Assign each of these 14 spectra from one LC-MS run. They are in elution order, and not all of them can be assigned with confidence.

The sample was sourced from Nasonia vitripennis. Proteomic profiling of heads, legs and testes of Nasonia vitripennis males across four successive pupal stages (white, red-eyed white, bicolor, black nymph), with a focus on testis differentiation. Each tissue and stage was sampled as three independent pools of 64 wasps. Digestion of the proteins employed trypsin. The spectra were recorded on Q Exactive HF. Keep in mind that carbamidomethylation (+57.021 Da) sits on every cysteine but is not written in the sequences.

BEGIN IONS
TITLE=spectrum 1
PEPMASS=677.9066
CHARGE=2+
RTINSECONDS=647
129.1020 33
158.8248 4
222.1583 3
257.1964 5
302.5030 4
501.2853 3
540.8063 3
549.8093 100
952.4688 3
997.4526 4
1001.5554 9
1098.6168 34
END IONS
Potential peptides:
- KKPPLTSQQTVK: 60%
- anything else: 40%
Peaks accounted for:
1001.56	y9
501.29	y9++
1098.62	y10
549.81	y10++
257.20	b2
129.10	y1-H2O
540.81	y10-H2O++

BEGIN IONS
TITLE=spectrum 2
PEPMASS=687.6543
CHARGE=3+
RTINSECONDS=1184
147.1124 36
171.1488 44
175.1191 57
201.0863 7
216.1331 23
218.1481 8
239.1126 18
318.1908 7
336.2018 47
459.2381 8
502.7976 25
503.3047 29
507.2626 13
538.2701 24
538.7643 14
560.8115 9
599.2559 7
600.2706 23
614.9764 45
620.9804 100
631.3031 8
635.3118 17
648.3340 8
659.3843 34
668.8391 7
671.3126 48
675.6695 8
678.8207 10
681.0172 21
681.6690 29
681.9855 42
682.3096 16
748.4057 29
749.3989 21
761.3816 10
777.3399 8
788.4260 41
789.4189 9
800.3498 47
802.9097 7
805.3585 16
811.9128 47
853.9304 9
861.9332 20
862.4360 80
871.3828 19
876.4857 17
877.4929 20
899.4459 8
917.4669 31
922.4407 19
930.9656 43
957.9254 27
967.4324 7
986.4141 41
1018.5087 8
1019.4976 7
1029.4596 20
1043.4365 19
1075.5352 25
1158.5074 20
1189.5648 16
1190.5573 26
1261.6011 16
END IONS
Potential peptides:
- GREEQAEADGTEEGERVAK: 99%
Formula: C81H133N27O36
Theoretical neutral mass: 2059.9407 Da
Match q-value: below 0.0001
Peaks accounted for:
147.11	y1
218.15	y2
659.38	y6
788.43	y7
917.47	y8
459.24	y8++
1018.51	y9
1075.54	y10
538.27	y10++
1190.56	y11
1261.60	y12
631.30	y12++
600.27	b5
671.31	b6
800.35	b7
871.38	b8
986.41	b9
1043.44	b10
957.93	b18++
899.45	y8-H2O
681.99	precursor-NH3+++

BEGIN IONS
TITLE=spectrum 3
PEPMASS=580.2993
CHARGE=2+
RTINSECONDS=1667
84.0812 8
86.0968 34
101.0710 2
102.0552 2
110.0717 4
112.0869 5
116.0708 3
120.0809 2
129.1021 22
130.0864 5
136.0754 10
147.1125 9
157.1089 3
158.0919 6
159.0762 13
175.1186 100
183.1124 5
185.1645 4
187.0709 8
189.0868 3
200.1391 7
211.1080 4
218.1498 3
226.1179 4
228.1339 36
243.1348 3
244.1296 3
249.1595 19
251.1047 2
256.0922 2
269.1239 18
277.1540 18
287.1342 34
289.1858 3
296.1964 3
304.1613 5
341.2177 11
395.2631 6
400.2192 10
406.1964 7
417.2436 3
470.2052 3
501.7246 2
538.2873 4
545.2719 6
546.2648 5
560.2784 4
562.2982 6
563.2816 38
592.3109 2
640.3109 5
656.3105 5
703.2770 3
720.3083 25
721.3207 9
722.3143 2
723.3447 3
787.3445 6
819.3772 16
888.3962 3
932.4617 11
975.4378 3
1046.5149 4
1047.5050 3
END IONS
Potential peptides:
- INLVCNNGQK: 99%
Formula: C47H82N16O16S
Theoretical neutral mass: 1158.5815 Da
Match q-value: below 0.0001
Peaks accounted for:
147.11	y1
560.28	y5
720.31	y6
819.38	y7
932.46	y8
228.13	b2
341.22	b3
129.10	y1-H2O
130.09	y1-NH3
703.28	y6-NH3
211.11	b2-NH3
200.14	a2
84.08	imm(K-NH3)
86.10	imm(L/I)
101.07	imm(Q)
Likely also present: DASTM[Oxidation]GYMAAK (2+), giving b2 187.07, y2 218.15, y3 289.19, y6 640.31, y7 787.34, y8 888.40

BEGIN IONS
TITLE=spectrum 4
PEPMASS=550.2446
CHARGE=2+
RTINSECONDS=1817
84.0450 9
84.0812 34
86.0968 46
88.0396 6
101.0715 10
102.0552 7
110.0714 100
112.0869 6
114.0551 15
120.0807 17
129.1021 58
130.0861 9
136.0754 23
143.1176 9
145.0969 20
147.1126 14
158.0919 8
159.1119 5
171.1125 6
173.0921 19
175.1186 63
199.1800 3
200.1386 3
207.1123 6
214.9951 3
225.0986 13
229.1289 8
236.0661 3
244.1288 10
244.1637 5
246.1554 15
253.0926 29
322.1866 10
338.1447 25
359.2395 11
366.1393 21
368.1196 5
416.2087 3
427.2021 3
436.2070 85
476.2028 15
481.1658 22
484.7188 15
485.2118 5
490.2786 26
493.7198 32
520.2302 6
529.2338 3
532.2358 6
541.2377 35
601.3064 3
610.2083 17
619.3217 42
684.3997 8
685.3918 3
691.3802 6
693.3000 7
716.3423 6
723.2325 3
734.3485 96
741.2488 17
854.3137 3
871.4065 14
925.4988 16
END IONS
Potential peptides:
- [Acetyl]-ADHDEMIAR: 99%
Formula: C44H70N14O17S
Theoretical neutral mass: 1098.4764 Da
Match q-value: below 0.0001
Protein match: NSFL1 cofactor p47 (100116785, A0A7M7G2F7)
Peaks accounted for:
175.12	y1
246.16	y2
359.24	y3
490.28	y4
619.32	y5
734.35	y6
871.41	y7
436.21	y7++
493.72	y8++
114.06	b1
366.14	b3
481.17	b4
610.21	b5
741.25	b6
158.09	y1-NH3
229.13	y2-NH3
601.31	y5-H2O
716.34	y6-H2O
427.20	y7-H2O++
484.72	y8-H2O++
485.21	y8-NH3++
723.23	b6-H2O
338.14	a3
541.24	precursor-H2O++
225.10	int. DH-CO
253.09	int. DH
368.12	int. DHD
84.05	imm(E-H2O)
86.10	imm(L/I)
88.04	imm(D)
102.06	imm(E)
110.07	imm(H)
112.09	imm(R-NH3)

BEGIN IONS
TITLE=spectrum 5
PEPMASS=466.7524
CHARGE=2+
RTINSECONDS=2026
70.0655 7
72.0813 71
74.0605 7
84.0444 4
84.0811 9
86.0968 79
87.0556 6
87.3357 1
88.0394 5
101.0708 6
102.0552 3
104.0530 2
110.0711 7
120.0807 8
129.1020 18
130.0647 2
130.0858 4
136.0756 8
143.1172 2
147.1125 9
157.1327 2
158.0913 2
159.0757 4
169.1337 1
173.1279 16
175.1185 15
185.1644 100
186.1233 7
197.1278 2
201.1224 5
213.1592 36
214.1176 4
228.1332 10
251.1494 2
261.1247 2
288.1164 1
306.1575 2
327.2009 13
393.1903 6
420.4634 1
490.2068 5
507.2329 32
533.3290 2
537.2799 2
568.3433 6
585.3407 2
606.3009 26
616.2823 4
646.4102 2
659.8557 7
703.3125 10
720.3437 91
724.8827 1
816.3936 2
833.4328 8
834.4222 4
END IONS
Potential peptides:
- VLNVNSMR: 99%
Formula: C38H69N13O12S
Theoretical neutral mass: 931.4909 Da
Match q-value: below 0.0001
Protein match: m7GpppX diphosphatase (100121865, A0A7M7GFC5)
Peaks accounted for:
175.12	y1
306.16	y2
393.19	y3
507.23	y4
606.30	y5
720.34	y6
833.43	y7
213.16	b2
327.20	b3
158.09	y1-NH3
490.21	y4-NH3
703.31	y6-NH3
816.39	y7-NH3
185.16	a2
186.12	int. NV-CO
214.12	int. NV
228.13	int. LN
72.08	imm(V)
86.10	imm(L/I)
87.06	imm(N)
104.05	imm(M)

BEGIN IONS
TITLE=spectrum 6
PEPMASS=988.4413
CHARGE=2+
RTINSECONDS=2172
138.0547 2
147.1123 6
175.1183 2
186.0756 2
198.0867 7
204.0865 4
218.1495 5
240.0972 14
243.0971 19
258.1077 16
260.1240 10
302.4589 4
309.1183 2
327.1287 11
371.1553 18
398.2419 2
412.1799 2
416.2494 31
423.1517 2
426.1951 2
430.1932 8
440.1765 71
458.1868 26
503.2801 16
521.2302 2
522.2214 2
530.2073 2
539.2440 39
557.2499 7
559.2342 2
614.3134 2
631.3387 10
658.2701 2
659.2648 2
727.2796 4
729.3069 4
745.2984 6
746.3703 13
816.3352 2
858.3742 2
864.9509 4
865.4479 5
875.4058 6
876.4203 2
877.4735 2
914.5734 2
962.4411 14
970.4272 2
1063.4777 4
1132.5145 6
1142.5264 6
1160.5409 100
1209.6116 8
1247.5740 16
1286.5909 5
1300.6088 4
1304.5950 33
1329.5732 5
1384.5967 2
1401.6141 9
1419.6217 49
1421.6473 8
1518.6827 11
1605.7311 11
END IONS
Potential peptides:
- [Acetyl]-AEQSVDGSPTSEDQSPTAK: 99%
Formula: C79H126N22O37
Theoretical neutral mass: 1974.8654 Da
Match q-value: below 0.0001
Protein match: m7GpppX diphosphatase (100121865, A0A7M7GFC5)
Peaks accounted for:
147.11	y1
218.15	y2
416.25	y4
503.28	y5
631.34	y6
746.37	y7
875.41	y8
962.44	y9
1160.54	y11
1247.57	y12
1304.60	y13
1419.62	y14
1518.68	y15
1605.73	y16
243.10	b2
371.16	b3
458.19	b4
557.25	b5
729.31	b7
816.34	b8
398.24	y4-H2O
614.31	y6-NH3
858.37	y8-NH3
1142.53	y11-H2O
1286.59	y13-H2O
1401.61	y14-H2O
440.18	b4-H2O
539.24	b5-H2O
430.19	a4
240.10	int. EQ-H2O
258.11	int. EQ
530.21	int. PTSED
658.27	int. PTSEDQ

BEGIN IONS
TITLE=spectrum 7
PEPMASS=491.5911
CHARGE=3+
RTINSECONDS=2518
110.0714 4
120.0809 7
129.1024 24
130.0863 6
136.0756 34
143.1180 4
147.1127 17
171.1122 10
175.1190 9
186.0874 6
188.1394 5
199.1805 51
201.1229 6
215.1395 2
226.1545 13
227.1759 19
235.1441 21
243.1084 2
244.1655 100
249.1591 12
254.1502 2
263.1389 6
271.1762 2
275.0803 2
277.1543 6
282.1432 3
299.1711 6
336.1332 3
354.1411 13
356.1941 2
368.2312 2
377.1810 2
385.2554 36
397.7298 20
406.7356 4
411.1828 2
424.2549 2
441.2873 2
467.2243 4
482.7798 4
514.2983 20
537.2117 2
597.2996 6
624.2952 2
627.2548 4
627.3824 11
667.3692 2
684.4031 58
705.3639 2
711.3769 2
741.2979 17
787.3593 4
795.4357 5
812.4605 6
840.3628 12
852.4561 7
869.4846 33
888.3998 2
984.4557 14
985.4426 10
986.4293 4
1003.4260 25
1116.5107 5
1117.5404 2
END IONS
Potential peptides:
- ILYVNCIHTDPK: 90%
Formula: C66H105N17O19S
Theoretical neutral mass: 1471.7493 Da
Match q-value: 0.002
Peaks accounted for:
147.11	y1
244.17	y2
597.30	y5
984.46	y8
227.18	b2
129.10	y1-H2O
130.09	y1-NH3
226.15	y2-H2O
199.18	a2
354.14	int. HTD
377.18	int. YVN
411.18	int. CIH
467.22	int. IHTD
537.21	int. YVNC
110.07	imm(H)
136.08	imm(Y)
Likely also present: LGQGLEPIR (2+), giving b2 171.11, y1 175.12, b3 299.17, b4 356.19, y3 385.26, y4 514.30, y5 627.38, y6 684.40, y7 812.46, y8 869.48

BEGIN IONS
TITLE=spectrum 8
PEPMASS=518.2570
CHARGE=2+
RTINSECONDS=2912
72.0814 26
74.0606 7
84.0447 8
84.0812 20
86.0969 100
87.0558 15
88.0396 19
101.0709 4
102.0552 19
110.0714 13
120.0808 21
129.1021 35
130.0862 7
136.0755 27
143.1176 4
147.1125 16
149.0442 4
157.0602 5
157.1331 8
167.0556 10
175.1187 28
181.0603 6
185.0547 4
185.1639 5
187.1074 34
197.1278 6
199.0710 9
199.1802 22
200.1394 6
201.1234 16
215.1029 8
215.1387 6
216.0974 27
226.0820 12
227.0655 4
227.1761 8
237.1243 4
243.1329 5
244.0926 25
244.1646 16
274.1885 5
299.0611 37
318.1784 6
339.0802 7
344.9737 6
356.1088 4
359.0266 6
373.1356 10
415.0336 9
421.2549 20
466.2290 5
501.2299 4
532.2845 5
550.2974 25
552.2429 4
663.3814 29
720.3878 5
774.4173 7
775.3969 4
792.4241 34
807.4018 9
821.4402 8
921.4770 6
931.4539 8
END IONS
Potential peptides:
- NEELEFVR: 99%
Formula: C45H70N12O16
Theoretical neutral mass: 1034.5033 Da
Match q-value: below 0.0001
Protein match: Cytoplasmic aconitate hydratase (A0A7M7TAC9)
Peaks accounted for:
175.12	y1
274.19	y2
421.25	y3
550.30	y4
663.38	y5
792.42	y6
244.09	b2
373.14	b3
532.28	y4-H2O
774.42	y6-H2O
775.40	y6-NH3
226.08	b2-H2O
227.07	b2-NH3
356.11	b3-NH3
87.06	a1
216.10	a2
215.14	int. EL-CO
243.13	int. EL
72.08	imm(V)
84.04	imm(E-H2O)
86.10	imm(L/I)
102.06	imm(E)
120.08	imm(F)

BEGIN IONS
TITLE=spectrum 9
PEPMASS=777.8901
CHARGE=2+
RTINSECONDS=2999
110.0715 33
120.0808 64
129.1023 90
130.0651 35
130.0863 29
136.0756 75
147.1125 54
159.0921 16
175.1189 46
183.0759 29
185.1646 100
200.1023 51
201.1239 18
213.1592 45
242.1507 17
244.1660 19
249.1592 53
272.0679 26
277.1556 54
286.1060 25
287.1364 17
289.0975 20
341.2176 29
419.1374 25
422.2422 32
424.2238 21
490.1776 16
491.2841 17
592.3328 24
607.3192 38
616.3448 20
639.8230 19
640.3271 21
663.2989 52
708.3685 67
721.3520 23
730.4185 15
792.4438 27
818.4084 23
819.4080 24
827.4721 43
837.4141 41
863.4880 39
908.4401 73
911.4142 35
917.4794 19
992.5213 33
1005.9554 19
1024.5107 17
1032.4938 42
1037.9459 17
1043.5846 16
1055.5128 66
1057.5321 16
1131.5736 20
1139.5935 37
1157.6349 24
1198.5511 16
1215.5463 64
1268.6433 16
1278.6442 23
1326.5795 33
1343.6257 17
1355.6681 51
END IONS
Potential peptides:
- AQSEFEASLTGTSVK: 99%
Formula: C66H107N17O26
Theoretical neutral mass: 1553.7573 Da
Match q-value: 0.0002
Protein match: Membrane metallo-endopeptidase-like 1 (A0A7M7H6E2)
Peaks accounted for:
147.11	y1
491.28	y5
592.33	y6
792.44	y8
863.49	y9
992.52	y10
1139.59	y11
1268.64	y12
1355.67	y13
200.10	b2
287.14	b3
129.10	y1-H2O
130.09	y1-NH3
183.08	b2-NH3
120.08	imm(F)
Likely also present: VIQCFAETGQFQK (2+), giving b2 213.16, b3 341.22, y3 422.24, y5 607.32, y6 708.37, y7 837.41, y9 1055.51, y10 1215.55

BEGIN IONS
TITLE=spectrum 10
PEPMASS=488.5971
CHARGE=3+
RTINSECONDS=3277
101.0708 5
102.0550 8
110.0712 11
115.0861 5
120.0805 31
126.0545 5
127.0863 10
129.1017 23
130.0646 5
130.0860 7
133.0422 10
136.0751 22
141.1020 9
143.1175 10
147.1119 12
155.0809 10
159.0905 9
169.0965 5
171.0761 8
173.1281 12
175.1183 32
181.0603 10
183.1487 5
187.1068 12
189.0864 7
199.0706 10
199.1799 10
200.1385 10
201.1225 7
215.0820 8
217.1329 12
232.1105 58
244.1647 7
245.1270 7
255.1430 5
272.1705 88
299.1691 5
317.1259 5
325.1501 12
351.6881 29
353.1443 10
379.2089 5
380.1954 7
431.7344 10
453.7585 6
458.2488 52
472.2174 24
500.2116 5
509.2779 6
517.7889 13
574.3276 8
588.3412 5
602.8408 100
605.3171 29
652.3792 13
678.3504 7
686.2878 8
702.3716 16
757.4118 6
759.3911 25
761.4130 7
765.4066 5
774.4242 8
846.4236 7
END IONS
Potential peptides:
- CVGIQYLEAVRR: 99%
Formula: C63H106N20O18S
Theoretical neutral mass: 1462.7715 Da
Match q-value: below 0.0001
Protein match: N-acyl-aliphatic-L-amino acid amidohydrolase (A0A7M7R4K2)
Peaks accounted for:
175.12	y1
453.76	y7++
517.79	y8++
574.33	y9++
602.84	y10++
652.38	y11++
317.13	b3
509.28	y8-NH3++
133.04	a1
232.11	a2
299.17	int. GIQ
101.07	imm(Q)
102.06	imm(E)
136.08	imm(Y)
Likely also present: ESGPFWPR (2+), giving y2 272.17, y3 458.25, y4 605.32, y5 702.37, y6 759.39, y7 846.42

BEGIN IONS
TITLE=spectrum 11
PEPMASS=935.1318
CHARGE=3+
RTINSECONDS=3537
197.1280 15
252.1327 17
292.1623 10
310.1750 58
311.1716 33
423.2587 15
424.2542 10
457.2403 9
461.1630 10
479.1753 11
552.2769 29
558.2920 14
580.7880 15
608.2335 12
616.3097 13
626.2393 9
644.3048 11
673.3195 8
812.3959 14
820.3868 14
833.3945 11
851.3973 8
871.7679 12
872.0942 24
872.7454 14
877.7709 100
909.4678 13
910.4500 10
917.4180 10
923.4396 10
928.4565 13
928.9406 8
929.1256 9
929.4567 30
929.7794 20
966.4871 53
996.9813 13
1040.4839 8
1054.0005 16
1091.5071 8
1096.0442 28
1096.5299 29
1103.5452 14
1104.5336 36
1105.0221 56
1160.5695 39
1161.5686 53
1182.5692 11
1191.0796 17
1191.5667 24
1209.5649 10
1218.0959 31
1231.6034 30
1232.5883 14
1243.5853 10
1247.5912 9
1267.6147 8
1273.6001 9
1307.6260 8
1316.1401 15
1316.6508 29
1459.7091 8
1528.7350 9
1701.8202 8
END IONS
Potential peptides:
- ATPVNLTNHSYFNLAGHGTNAAEIYK: 99%
Formula: C125H187N35O39
Theoretical neutral mass: 2802.3725 Da
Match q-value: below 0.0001
Protein match: Aldose 1-epimerase (100118860, A0A7M7H7T3)
Peaks accounted for:
310.18	y2
423.26	y3
909.47	y8
966.49	y9
1103.55	y10
552.28	y10++
1160.57	y11
580.79	y11++
1231.60	y12
616.31	y12++
928.46	y17++
996.98	y18++
1054.00	y19++
1104.53	y20++
1218.10	y22++
1267.61	y23++
1316.14	y24++
877.77	y24+++
673.32	b12++
1459.71	b13
1191.08	b23++
1247.59	b24++
1209.56	y22-NH3++
1307.63	y24-NH3++
252.13	b3-H2O
910.45	b17-H2O++
929.13	precursor-H2O+++
929.46	precursor-NH3+++
197.13	int. PV
311.17	int. PVN
424.25	int. PVNL
1161.57	y11 M+1
1316.65	y24++ M+1

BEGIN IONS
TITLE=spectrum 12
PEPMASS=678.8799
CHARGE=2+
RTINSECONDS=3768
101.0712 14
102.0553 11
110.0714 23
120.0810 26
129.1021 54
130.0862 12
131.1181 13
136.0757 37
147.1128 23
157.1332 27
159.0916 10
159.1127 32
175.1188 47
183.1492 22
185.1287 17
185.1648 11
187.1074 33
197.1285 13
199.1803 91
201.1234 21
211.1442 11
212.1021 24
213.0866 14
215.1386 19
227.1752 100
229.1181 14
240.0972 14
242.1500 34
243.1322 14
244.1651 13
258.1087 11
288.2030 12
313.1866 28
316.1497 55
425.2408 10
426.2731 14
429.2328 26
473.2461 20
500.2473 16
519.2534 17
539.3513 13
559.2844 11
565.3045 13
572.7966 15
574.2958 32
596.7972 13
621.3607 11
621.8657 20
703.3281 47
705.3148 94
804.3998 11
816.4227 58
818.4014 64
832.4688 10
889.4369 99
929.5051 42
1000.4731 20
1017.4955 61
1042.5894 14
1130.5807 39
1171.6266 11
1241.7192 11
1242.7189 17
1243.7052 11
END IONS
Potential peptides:
- LLLQALGENTER: 99%
Formula: C58H101N17O20
Theoretical neutral mass: 1355.7409 Da
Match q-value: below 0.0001
Protein match: GTP cyclohydrolase 1 (100121765, A0A7M7TD10)
Peaks accounted for:
175.12	y1
519.25	y4
705.31	y6
818.40	y7
889.44	y8
1017.50	y9
1130.58	y10
227.18	b2
539.35	b5
1000.47	y9-NH3
500.25	y9-H2O++
199.18	a2
242.15	int. ALG
313.19	int. LQA
426.27	int. LLQA
101.07	imm(Q)
102.06	imm(E)
Likely also present: SVEILLETPNSR (2+), giving b2 187.11, b3 316.15, b4 429.23, y4 473.25, y5 574.30, y7 816.42, y8 929.51, y9 1042.59, y10 1171.63

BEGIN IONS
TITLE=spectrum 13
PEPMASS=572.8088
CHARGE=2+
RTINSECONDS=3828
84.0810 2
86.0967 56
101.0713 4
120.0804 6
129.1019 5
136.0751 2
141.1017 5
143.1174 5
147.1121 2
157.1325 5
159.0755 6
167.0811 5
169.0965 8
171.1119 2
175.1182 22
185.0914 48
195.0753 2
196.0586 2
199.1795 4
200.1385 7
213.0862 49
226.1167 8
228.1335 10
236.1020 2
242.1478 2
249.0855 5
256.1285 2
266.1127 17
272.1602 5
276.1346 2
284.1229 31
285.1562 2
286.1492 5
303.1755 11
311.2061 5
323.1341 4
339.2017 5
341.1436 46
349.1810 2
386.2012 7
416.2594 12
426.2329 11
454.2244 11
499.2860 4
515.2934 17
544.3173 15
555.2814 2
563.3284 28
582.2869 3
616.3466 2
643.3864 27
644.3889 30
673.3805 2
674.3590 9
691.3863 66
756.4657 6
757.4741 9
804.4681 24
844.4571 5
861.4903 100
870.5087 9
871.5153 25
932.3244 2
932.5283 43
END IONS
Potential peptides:
- DPAGIQFLQR: 99%
Formula: C51H81N15O15
Theoretical neutral mass: 1143.6037 Da
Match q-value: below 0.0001
Protein match: CLIP domain-containing serine protease (100114471, A0A7M6UD36)
Peaks accounted for:
175.12	y1
303.18	y2
416.26	y3
563.33	y4
691.39	y5
804.47	y6
861.49	y7
932.53	y8
515.29	y9++
213.09	b2
284.12	b3
341.14	b4
454.22	b5
582.29	b6
286.15	y2-NH3
674.36	y5-NH3
844.46	y7-NH3
195.08	b2-H2O
266.11	b3-H2O
323.13	b4-H2O
185.09	a2
256.13	a3
426.23	a5
141.10	int. PA-CO
143.12	int. GI-CO
169.10	int. PA
171.11	int. GI
226.12	int. PAG
242.15	int. IQ
276.13	int. QF
339.20	int. PAGI
86.10	imm(L/I)
101.07	imm(Q)
120.08	imm(F)
Likely also present: TGINIVANALR (2+), giving b2 159.08, b3 272.16, b4 386.20, b5 499.29, y5 544.32, y6 643.39, y7 756.47, y8 870.51

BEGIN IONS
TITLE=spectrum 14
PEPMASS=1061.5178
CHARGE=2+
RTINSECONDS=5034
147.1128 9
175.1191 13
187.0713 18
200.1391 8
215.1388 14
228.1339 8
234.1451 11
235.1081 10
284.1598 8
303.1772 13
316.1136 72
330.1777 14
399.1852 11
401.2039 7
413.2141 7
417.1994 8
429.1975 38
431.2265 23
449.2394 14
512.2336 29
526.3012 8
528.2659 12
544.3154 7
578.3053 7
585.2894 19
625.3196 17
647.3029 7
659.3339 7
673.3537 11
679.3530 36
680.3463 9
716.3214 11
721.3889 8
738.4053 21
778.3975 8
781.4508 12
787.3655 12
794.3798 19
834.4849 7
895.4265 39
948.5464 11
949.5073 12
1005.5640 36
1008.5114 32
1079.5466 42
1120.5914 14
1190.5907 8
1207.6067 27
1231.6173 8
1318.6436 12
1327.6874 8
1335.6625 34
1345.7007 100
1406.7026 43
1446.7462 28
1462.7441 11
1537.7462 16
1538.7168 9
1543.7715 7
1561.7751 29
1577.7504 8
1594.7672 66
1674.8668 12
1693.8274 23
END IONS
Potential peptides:
- DAEIVGMAQQALTDTQFGAR: 99%
Formula: C89H144N26O32S
Theoretical neutral mass: 2121.0161 Da
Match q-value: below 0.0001
Peaks accounted for:
175.12	y1
303.18	y3
578.31	y5
679.35	y6
794.38	y7
895.43	y8
1008.51	y9
1079.55	y10
1207.61	y11
1335.66	y12
1406.70	y13
1537.75	y14
1594.77	y15
1693.83	y16
187.07	b2
316.11	b3
429.20	b4
528.27	b5
585.29	b6
716.32	b7
787.37	b8
1190.59	y11-NH3
1318.64	y12-NH3
659.33	y12-H2O++
1577.75	y15-NH3
401.20	a4
215.14	int. LT
Likely also present: FSLTLDTPQDGPILIDYSK (2+), giving y1 147.11, y2 234.15, b2 235.11, b4 449.24, y4 512.23, y5 625.32, y6 738.41, b7 778.40, y8 948.55, y9 1005.56, y10 1120.59, y12 1345.70, y13 1446.75, y14 1561.78, y15 1674.87